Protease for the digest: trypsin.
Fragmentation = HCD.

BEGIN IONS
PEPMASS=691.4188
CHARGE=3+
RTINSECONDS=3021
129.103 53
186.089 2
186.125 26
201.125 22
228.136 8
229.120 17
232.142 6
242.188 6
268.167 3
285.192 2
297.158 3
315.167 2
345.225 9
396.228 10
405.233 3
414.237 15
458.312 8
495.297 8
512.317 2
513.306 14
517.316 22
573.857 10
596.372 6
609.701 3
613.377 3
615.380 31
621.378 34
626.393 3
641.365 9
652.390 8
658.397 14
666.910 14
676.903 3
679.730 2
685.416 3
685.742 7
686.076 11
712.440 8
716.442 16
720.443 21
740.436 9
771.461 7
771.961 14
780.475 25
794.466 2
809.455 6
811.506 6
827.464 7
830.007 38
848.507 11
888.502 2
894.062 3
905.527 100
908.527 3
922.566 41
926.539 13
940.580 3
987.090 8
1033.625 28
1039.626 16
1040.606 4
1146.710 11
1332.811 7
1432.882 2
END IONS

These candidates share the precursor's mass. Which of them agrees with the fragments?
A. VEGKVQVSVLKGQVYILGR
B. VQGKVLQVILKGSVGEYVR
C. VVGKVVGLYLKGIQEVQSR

Result: A, VEGKVQVSVLKGQVYILGR. b and y ions matched to peaks: 28 for A, 3 for B and 1 for C.

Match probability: 0.99
Fragment annotation:
- int(GQ), 186.089
- int(GK), 186.125
- a2, 201.125
- int(VQ), 228.136
- b2, 229.120
- y2, 232.142
- int(LK), 242.188
- int(GKV), 285.192
- int(EGK-H2O), 297.158
- int(EGK), 315.167
- y3, 345.225
- b4-H2O, 396.228
- b8-H2O^2, 405.233
- b4, 414.237
- y4, 458.312
- b5-H2O, 495.297
- b5, 513.306
- y9^2, 517.316
- y10^2, 573.857
- y16^3, 596.372
- y17^3, 615.380
- y5, 621.378
- b6, 641.365
- y12-NH3^2, 658.397
- y12^2, 666.910
- b13^2, 676.903
- precursor-H2O^3, 685.416
- precursor-NH3^3, 685.742
- precursor-NH3^3 iso1, 686.076
- a7, 712.440
- y13^2, 716.442
- y6, 720.443
- b7, 740.436
- y14-H2O^2, 771.461
- y14-NH3^2, 771.961
- y14^2, 780.475
- b8-H2O, 809.455
- b8, 827.464
- y15^2, 830.007
- y7, 848.507
- y8-NH3, 888.502
- y16^2, 894.062
- y8, 905.527
- b9-H2O, 908.527
- y17^2, 922.566
- b9, 926.539
- y18^2, 987.090
- y9, 1033.625
- b10, 1039.626
- y10, 1146.710
- y12, 1332.811